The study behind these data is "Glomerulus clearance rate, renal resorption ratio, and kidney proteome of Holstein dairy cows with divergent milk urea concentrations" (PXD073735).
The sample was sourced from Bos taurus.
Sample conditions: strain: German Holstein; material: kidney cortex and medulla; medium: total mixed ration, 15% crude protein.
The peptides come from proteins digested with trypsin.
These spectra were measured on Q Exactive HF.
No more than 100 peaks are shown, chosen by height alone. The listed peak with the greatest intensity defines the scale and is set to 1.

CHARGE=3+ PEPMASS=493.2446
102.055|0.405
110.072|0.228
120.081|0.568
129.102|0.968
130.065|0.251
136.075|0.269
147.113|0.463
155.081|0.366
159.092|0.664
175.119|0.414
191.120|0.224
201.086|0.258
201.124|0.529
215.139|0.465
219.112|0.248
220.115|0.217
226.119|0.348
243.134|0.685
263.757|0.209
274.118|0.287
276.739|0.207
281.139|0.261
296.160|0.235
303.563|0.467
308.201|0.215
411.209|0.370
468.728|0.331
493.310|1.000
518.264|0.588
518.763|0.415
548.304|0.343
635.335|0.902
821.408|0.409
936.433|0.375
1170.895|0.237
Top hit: EALEVDWSSDKAK
How sure: near certain
Modified residues: none
Chemical formula: C64H100N16O24
Calculated monoisotopic mass: 1476.7096 Da
Mass error: +1.6 ppm
Bond coverage: 7 of 12
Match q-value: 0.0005
Observed mass: 1476.712 Da
Order not fixed by the main ion series: E1-A2, L3-E4, S9-A12
Ions assigned:
mz,ion
147.113,y1
548.304,y5
635.335,y6
821.408,y7
411.209,y7 2+
936.433,y8
468.728,y8 2+
518.264,y9 2+
201.086,b2
129.102,y1-H2O
201.124,y2-NH3
296.160,b3-H2O
102.055,a1
215.139,internal-LE-CO
243.134,internal-LE
274.118,internal-WS
159.092,imm W
518.763,y9 2+ M+1